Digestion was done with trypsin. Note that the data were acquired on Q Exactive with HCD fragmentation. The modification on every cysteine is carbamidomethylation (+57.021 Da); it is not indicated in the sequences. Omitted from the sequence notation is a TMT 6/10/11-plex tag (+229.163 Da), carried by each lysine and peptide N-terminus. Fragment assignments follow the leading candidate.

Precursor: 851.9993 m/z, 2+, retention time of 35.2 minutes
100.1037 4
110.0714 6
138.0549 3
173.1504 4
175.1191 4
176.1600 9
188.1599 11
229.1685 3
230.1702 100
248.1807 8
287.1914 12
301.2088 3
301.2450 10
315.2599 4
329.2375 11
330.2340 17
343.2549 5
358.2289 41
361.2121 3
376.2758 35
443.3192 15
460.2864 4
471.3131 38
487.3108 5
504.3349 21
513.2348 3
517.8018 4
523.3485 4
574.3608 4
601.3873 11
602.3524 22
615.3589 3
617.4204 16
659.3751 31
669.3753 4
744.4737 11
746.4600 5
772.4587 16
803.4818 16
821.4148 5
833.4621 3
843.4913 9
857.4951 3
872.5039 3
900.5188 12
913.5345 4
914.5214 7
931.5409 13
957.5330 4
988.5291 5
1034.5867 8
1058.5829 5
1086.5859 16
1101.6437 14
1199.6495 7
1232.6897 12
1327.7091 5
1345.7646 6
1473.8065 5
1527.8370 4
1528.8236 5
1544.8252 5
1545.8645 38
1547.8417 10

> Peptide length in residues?
It contains 12 residues.

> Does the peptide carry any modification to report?
Negative.

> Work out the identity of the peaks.
376.2758,y1+
504.3349,y2+
617.4204,y3+
746.4600,y4+
803.4818,y5+
931.5409,y6+
1101.6437,y8+
1232.6897,y9+
1345.7646,y10+
287.1914,b1+
358.2289,b2+
471.3131,b3+
602.3524,b4+
659.3751,b5+
772.4587,b6+
900.5188,b7+
957.5330,b8+
1086.5859,b9+
487.3108,y2-NH3+
913.5345,y6-H2O+
914.5214,y6-NH3+
330.2340,a2+
443.3192,a3+
574.3608,a4+
1058.5829,a9+
843.4913,p-NH3++
230.1702,whole tag

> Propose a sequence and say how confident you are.
GAIMGIQGEIQK
Chance of being right: 99%